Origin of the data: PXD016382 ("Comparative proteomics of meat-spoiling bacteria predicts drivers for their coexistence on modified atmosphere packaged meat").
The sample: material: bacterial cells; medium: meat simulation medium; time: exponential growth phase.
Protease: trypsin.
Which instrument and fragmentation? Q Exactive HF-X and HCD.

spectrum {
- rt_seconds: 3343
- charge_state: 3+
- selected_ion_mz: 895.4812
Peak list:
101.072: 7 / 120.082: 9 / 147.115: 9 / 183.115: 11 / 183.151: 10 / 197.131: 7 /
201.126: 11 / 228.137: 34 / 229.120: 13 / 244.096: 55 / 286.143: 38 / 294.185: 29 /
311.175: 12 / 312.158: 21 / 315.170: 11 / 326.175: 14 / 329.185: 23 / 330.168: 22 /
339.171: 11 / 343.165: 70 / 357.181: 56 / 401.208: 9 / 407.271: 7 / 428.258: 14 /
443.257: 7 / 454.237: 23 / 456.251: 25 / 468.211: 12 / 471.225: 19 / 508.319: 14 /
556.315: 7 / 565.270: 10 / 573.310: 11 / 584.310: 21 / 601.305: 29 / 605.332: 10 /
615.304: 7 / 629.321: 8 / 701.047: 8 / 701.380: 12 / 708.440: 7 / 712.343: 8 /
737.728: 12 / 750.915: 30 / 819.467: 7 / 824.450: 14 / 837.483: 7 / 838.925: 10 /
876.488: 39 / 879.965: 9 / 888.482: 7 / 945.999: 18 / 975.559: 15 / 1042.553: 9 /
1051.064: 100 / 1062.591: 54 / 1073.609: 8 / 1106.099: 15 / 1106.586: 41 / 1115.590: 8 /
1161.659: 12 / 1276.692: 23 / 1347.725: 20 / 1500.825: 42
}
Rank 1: IDGAVQPIDQFPQTTHVESITIFK
Certainty: firm
Modified residues: none
Chemical formula: C122H190N30O38
Theoretical neutral mass: 2683.3857 Da
Precursor error: +13.4 ppm
Explained intensity: 67%
Cleavages seen: 16 of 23
Source protein: 23S rRNA (Uracil(1939)-C(5))-methyltransferase RlmD (rlmD, A0AB35G1W6)
Location: 437-460
Organism: Leuconostoc gelidum
Observed mass: 2683.422 Da
Fragment assignments:
147.115 y1
294.185 y2
407.271 y3
508.319 y4
708.440 y6
837.483 y7
1073.609 y9
1500.825 y13
750.915 y13^2
824.450 y14^2
888.482 y15^2
945.999 y16^2
1051.064 y18^2
229.120 b2
286.143 b3
357.181 b4
456.251 b5
584.310 b6
819.467 y7-H2O
879.965 y15-NH3^2
1042.553 y18-NH3^2
1106.099 y19-H2O^2
1106.586 y19-NH3^2
339.171 b4-H2O
201.126 a2
329.185 a4
428.258 a5
556.315 a6
228.137 internal VQ
244.096 internal DQ
326.175 internal PID
343.165 internal DGAV
454.237 internal QPID
601.305 internal PIDQF
101.072 imm Q
120.082 imm F
Likely interfering peptide: LSEIADVSVGTISTLER, 2+, precursor 895.49. Ions: b3 330.168, b4 443.257, y5 605.332, b6 629.321, y8 876.488, y9 975.559, y10 1062.591, y11 1161.659, y12 1276.692, y13 1347.725